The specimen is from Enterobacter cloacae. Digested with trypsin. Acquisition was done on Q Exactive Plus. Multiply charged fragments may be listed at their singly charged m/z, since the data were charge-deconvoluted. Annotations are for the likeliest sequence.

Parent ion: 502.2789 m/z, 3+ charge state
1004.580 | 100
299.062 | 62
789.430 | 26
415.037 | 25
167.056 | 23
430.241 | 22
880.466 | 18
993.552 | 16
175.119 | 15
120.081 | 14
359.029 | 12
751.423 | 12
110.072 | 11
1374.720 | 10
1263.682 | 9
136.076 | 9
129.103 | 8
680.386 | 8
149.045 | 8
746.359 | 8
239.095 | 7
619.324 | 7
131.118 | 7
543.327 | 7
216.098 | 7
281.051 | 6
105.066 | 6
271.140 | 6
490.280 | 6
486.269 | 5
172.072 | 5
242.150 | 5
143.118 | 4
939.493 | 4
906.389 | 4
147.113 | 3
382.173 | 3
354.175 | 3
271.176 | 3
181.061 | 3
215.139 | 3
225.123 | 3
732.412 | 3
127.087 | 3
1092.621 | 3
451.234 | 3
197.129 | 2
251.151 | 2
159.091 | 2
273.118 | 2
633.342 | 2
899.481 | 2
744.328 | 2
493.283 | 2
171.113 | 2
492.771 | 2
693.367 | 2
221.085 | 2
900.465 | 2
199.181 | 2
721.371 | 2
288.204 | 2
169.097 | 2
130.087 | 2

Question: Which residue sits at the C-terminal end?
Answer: Arginine (R)

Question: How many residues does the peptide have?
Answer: Residues: 14.

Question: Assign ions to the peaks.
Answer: 175.119 is y1 +R, 430.241 is y4 +PGT, 543.327 is y5 +L, 680.386 is y6 +H, 751.423 is y7 +A, 880.466 is y8 +E, 993.552 is y9 +I, 1092.621 is y10 +V, 1263.682 is y12 +GN, 242.150 is b2 +IQ, 1374.720 is y13-NH3, 225.123 is b2-NH3, 271.176 is a3, 271.140 is internal GNV, 451.234 is internal IEAH, 110.072 is imm(H)

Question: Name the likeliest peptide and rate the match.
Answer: IQGNVIEAHLPGTR
Confidence in the match: 99%

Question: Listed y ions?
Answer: y1, y4, y5, y6, y7, y8, y9, y10 and y12.

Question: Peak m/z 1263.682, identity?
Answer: The peak at m/z 1263.682 is the ion y12, which here means the last 12 residues (GNVIEAHLPGTR), charge 1+.

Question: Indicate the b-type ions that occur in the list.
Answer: b2.

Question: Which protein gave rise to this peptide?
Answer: protein-secreting ATPase (HWQ14_14620, A0A7H8UG38), residues 15 to 28.